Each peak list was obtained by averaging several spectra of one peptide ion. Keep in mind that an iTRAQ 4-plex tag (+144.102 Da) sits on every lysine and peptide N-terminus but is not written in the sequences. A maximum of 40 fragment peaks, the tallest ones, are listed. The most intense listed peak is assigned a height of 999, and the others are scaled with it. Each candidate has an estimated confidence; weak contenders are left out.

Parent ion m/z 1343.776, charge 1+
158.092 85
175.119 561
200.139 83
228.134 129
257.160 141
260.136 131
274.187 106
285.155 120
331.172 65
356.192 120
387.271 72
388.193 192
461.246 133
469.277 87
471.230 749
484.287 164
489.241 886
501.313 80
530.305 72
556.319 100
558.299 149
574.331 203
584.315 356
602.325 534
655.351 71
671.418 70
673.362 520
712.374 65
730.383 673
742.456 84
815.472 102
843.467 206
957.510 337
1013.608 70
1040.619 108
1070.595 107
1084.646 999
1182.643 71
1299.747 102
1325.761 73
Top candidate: DAGTIAGLNIVR (prob. 0.99)
Molecular formula: C55[13C]3H102N17[15N]O18; Calculated monoisotopic mass: 1342.7690 Da; Intensity explained: 76%; Backbone bonds with an ion: 11 of 11; Residues whose order the peaks leave open: none
Annotation:
mz,ion
175.119,y1+
274.187,y2+
387.271,y3+
501.313,y4+
671.418,y6+
742.456,y7+
1013.608,y10+
1084.646,y11+
260.136,b1+
331.172,b2+
388.193,b3+
489.241,b4+
602.325,b5+
673.362,b6+
730.383,b7+
843.467,b8+
957.510,b9+
1070.595,b10+
655.351,b6-H2O+
712.374,b7-H2O+
461.246,a4+
574.331,a5+
815.472,a8+
1325.761,p-H2O+
200.139,int LN-CO
228.134,int LN
285.155,int GLN
356.192,int AGLN

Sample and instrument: The sample is from Plasmodium falciparum. The fragmentation method was HCD.